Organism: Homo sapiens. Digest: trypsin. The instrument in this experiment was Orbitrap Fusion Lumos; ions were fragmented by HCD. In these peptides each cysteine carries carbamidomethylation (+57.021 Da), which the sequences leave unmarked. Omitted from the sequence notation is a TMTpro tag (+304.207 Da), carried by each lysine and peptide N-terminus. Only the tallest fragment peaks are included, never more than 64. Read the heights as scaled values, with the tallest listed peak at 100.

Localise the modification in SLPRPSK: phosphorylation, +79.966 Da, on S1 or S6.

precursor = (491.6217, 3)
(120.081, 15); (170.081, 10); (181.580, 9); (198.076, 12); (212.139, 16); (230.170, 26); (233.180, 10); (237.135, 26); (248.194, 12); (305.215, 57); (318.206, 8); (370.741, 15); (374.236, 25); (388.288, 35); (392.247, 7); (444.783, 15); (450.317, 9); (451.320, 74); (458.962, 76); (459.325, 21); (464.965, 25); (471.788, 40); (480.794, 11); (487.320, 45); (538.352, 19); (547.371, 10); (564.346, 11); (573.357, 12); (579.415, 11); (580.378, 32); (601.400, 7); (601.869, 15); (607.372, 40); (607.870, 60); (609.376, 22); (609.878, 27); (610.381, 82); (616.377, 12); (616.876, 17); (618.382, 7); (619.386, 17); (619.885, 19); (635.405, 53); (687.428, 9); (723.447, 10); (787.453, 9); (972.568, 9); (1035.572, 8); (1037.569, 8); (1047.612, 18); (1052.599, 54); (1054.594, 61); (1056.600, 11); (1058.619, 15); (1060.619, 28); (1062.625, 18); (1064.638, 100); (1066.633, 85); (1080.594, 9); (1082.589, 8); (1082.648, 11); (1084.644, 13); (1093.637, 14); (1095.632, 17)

Result: site S1, S(ph)LPRPSK. y5²⁺ at 444.783, y2 at 538.352 and y3 at 635.405 can be matched with the modification on S1, but not with it on S6.

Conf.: very likely
Runners-up: S(ph)IPRPSK	long shot
Fragment assignments, taking the likeliest candidate: y1 +K at 451.320, y2 +S at 538.352, y3 +P at 635.405, y3²⁺ at 318.206, y5²⁺ +PR at 444.783, y3-NH3 at 618.382, b2-H3PO4 at 487.320, b4-H3PO4²⁺ at 370.741, prec-H3PO4³⁺ at 458.962, whole tag at 305.215